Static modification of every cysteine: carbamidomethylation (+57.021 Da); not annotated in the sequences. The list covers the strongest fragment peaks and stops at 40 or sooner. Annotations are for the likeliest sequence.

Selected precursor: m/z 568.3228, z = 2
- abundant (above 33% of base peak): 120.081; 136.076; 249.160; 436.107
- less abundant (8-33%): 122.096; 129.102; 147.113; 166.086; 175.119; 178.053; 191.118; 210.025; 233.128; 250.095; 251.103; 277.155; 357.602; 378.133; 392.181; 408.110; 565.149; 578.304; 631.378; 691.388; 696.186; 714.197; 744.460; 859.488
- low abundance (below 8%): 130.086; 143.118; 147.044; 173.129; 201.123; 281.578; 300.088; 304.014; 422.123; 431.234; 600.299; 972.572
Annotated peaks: 147.113 (y(1) +K) | 631.378 (y(6)) | 744.460 (y(7) +L) | 859.488 (y(8) +D) | 972.572 (y(9) +L) | 277.155 (b(2) +YL) | 392.181 (b(3) +D) | 129.102 (y(1)-H2O) | 130.086 (y(1)-NH3) | 249.160 (a(2)) | 173.129 (internal LS-CO) | 201.123 (internal LS) | 136.076 (imm Y)
Candidate peptides:
1) YLDLSANVLK (confidence 99%)
Modified residues: none; Calculated monoisotopic mass: 1134.6285 Da; Bond coverage: 5 of 9; Organism: Homo sapiens

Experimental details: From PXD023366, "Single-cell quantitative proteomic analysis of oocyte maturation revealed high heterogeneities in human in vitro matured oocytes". Sample organism: Homo sapiens. Experimental condition: material: oocyte (single cell); time: metaphase II; treatment: in vitro maturation. The protease used was trypsin. Peptides were fragmented with HCD and the spectra were recorded on Q Exactive HF.